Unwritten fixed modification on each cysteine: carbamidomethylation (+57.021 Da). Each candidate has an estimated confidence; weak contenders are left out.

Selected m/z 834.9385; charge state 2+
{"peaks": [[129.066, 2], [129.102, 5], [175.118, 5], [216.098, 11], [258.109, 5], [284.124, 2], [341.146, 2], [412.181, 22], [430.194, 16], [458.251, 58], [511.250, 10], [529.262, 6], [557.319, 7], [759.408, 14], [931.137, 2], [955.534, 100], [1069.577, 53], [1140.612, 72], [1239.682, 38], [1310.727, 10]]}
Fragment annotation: 175.118 y_1, 458.251 y_3, 557.319 y_4, 759.408 y_6, 955.534 y_8, 1069.577 y_9, 1140.612 y_10, 1239.682 y_11, 1310.727 y_12, 129.066 b_2, 258.109 b_3, 430.194 b_5, 529.262 b_6, 341.146 b_4-H2O, 412.181 b_5-H2O, 511.250 b_6-H2O
Peptide: GAETAVANPVTTVPWR - 99%
Mods: none | Bond coverage: 11 of 15 | From protein: Tetratricopeptide repeat protein (PP_1363, Q88N53) | Residues: 127-142 | Protein's organism: Pseudomonas putida | Precursor neutral mass: 1667.862 Da | Order not shown by the fragments: G1-A2, P9-V10, P14-W15

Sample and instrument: Sample source (organism): Pseudomonas putida KT2440. The sample: strain: PaW85 (KT2440 isogenic); material: whole cells; genotype: truA deletion; medium: M9 glucose + casamino acids; time: mid-log phase. Enzyme: trypsin. MS/MS acquired on LTQ Orbitrap XL.